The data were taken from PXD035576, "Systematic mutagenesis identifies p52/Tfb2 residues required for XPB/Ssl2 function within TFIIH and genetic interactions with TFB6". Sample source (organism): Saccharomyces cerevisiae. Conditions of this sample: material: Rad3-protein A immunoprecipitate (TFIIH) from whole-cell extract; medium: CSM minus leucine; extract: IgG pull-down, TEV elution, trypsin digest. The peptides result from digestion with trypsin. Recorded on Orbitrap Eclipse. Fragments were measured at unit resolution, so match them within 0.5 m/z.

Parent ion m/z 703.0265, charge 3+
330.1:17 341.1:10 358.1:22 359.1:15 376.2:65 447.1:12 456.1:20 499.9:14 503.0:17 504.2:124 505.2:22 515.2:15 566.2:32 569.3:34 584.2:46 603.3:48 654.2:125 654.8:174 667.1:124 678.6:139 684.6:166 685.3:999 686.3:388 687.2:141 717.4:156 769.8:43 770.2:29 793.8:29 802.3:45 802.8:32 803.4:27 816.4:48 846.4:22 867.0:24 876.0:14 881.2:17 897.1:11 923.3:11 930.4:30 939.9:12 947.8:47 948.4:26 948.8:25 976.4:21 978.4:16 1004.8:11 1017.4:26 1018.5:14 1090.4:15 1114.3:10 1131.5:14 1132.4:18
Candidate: VLKNNPYFNSNVNVQNSR
Assignment confidence: 0.99
Other contenders: none in contention
Intensity explained: 22%; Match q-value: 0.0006; Source protein: RNA polymerase II transcription factor B subunit 3 (TFB3, Q03290); Residues: 233-250; Neutral mass: 2106.058 Da
What each peak is: 358.1 = y3-H2O, 376.2 = y3, 504.2 = y4, 505.2 = y4 M+1, 566.2 = y10++, 569.3 = b5, 603.3 = y5, 717.4 = y6, 769.8 = y13++, 802.3 = b14++, 816.4 = y7, 930.4 = y8, 947.8 = y16++, 976.4 = b8, 1017.4 = y9, 1018.5 = y9 M+1, 1131.5 = y10